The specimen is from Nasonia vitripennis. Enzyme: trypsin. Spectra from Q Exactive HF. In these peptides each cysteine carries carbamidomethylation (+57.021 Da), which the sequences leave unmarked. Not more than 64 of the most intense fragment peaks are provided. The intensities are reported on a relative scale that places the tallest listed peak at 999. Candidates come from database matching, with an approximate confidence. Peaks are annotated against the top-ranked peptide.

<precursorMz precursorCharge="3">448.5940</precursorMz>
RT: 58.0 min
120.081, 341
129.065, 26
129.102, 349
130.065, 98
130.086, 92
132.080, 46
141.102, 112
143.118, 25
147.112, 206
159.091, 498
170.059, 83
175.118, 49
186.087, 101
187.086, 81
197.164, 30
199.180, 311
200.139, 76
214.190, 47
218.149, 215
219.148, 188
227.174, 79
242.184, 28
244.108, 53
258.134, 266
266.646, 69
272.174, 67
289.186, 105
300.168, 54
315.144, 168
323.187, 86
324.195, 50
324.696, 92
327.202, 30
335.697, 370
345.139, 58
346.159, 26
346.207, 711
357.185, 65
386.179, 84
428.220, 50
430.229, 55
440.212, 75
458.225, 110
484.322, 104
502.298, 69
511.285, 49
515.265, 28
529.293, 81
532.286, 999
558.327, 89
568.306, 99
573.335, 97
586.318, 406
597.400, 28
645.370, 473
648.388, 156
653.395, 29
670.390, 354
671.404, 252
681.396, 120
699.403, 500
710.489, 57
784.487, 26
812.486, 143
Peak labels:
mz,ion
129.065,internal-GA
129.102,y1-18
130.086,y1-17
147.112,y1
159.091,imm. W
199.180,internal-LL-28
200.139,y2-18
214.190,a2
218.149,y2
227.174,internal-LL
242.184,b2
244.108,internal-WG
258.134,y5-17(2+)
266.646,y5(2+)
272.174,internal-LW-28
289.186,y3
300.168,internal-LW
315.144,internal-WGA
323.187,y6(2+)
345.139,internal-TADG
346.207,y4
386.179,internal-WGAA
511.285,b5-18
515.265,y5-17
529.293,b5
532.286,y5
558.327,a6
568.306,b6-18
586.318,b6
645.370,y6
671.404,a7
681.396,b7-18
699.403,b7
784.487,a8
812.486,b8
Possible sequences:
1. KITADGLLWGAAK (high)
Calculated mass: 1342.7609 Da | Mass error: -0.5 ppm | Cleavages seen: 9 of 12 | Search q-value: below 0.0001 | Organism: Nasonia vitripennis